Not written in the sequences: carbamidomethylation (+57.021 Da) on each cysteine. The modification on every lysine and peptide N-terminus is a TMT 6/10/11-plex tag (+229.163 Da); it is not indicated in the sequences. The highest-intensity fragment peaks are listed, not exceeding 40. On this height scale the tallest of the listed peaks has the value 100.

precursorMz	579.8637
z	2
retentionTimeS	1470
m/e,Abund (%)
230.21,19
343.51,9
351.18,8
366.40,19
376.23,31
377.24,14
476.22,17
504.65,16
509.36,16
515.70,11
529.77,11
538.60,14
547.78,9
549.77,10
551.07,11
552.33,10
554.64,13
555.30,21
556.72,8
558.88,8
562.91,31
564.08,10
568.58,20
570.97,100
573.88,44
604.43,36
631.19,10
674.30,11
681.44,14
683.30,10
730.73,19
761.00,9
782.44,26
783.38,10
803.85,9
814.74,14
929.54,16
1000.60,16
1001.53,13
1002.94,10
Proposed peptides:
1. FVQPLLGR, highly likely, 95%
Mods: only the fixed ones
Chemical formula: C52[13C]4H92N13[15N]O12
Monoisotopic mass: 1157.7124 Da
Intensity explained: 32%
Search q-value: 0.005
Protein match: Rho GTPase-activating protein 29 (ARHGAP29, Q52LW3)
Species: Homo sapiens
Observed mass: 1157.713 Da
Ions assigned: y5 = 555.30, y6 = 683.30, y7 = 782.44, b2 = 476.22, b3 = 604.43, b4++ = 351.18, precursor-H2O++ = 570.97, y7 M+1 = 783.38

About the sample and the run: Sample species: Homo sapiens. Experimental condition: material: cell line lysate. The digest was prepared with trypsin. Mass spectrometer Orbitrap Fusion, fragmentation CID. Fragment m/z values are accurate only to about 0.5.